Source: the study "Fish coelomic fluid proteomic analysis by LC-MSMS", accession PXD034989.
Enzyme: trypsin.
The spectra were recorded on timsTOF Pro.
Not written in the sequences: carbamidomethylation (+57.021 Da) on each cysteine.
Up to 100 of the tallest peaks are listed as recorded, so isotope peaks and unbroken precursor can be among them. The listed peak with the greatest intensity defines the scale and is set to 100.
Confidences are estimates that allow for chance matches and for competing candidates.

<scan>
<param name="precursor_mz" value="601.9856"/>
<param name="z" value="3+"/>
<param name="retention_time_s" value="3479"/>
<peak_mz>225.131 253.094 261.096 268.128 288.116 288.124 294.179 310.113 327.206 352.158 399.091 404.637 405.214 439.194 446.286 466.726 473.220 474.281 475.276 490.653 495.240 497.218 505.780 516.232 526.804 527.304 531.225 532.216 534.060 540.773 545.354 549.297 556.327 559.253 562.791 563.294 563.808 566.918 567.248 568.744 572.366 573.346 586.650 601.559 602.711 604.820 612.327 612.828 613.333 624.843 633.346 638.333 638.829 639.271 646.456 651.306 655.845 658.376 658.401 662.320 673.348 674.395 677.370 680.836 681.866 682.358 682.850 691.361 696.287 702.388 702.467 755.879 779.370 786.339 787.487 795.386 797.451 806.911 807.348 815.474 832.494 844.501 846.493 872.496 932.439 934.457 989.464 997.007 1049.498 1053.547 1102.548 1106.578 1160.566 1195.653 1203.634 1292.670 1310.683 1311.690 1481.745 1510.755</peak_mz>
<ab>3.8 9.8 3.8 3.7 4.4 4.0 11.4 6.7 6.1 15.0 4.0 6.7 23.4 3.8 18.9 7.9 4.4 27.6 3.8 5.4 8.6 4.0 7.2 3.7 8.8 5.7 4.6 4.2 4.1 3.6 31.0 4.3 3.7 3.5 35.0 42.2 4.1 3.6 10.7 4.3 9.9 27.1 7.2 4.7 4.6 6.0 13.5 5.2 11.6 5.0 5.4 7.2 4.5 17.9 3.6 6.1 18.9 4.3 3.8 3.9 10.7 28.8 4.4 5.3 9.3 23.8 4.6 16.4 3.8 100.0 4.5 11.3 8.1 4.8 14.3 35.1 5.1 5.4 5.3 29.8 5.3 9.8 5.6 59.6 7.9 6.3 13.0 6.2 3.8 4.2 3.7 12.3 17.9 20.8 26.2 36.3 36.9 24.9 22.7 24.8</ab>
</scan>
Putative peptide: RVAFVEIGHDVSAEFK [secure]
Modified residues: none
Precursor error: +1.9 ppm
Precursor neutral mass: 1802.935 Da
Fragment assignments:
int. HD: 253.09
int. SAE: 288.12
y2: 294.18
int. GHD: 310.11
b3: 327.21
int. HDV: 352.16
y3-H2O: 405.21
int. HDVS: 439.19
a4: 446.29
y8^2: 466.73
b4: 474.28
y9^2: 495.24
a5: 545.35
b5-NH3: 556.33
b10^2: 562.79
b10^2 iso1: 563.29
b5: 573.35
b11^2: 612.33
b11^2 iso1: 612.83
b12^2: 655.85
a6: 674.40
b13-H2O^2: 682.36
b13-NH3^2: 682.85
b13^2: 691.36
b6: 702.39
b14^2: 755.88
y7: 795.39
b7-H2O: 797.45
b7: 815.47
a8: 844.50
b8: 872.50
y8: 932.44
y9: 989.46
y10: 1102.55
b10-H2O: 1106.58
b12-H2O: 1292.67
b12: 1310.68
b12 iso1: 1311.69
b14: 1510.76